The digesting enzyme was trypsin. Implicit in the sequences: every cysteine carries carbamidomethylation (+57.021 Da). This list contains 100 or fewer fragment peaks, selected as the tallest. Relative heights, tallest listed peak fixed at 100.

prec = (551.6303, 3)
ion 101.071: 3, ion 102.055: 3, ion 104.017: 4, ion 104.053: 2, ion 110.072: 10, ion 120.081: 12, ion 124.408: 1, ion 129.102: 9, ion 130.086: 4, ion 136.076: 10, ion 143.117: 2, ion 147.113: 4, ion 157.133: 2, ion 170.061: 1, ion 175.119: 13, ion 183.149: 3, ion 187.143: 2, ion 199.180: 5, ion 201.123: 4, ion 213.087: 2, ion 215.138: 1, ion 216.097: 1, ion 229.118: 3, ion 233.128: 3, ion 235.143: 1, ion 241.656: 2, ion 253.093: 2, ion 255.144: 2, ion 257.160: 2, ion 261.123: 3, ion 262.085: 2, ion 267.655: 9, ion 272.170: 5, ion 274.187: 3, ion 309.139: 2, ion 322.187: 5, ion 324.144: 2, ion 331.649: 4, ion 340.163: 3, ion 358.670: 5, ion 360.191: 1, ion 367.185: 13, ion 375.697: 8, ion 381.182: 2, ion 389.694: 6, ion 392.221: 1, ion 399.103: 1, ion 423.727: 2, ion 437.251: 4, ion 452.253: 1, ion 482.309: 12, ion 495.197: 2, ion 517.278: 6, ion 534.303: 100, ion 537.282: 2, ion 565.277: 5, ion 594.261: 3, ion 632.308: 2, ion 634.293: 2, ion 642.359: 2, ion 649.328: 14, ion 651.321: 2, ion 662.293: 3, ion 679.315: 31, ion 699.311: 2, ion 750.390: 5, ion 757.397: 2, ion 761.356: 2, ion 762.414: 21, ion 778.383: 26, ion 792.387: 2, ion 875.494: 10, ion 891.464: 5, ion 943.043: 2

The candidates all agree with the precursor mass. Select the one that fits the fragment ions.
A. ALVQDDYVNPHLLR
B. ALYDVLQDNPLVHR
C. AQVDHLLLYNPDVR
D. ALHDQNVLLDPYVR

Option: D; peptide: ALHDQNVLLDPYVR. b and y ions with a match: 1 for A, 1 for B, 2 for C and 15 for D.

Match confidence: confident, 99%
Assigned peaks: 101.071 (Imm-Q); 110.072 (Imm-H); 136.076 (Imm-Y); 157.133 (a2); 175.119 (y1); 201.123 (internal LD-CO); 213.087 (internal DP); 229.118 (internal LD); 233.128 (internal PY-CO); 253.093 (internal HD); 257.160 (y2-NH3); 261.123 (internal PY); 267.655 (y4^2); 274.187 (y2); 322.187 (b3); 331.649 (b6-NH3^2); 340.163 (b6^2); 360.191 (internal PYV); 381.182 (b7-NH3^2); 389.694 (b7^2); 437.251 (y3); 495.197 (internal HDQN); 517.278 (y4-NH3); 534.303 (y4); 565.277 (b5); 632.308 (y5-NH3); 649.328 (y5); 651.321 (a6); 662.293 (b6-NH3); 679.315 (b6); 750.390 (a7); 761.356 (b7-NH3); 762.414 (y6); 778.383 (b7); 875.494 (y7); 891.464 (b8)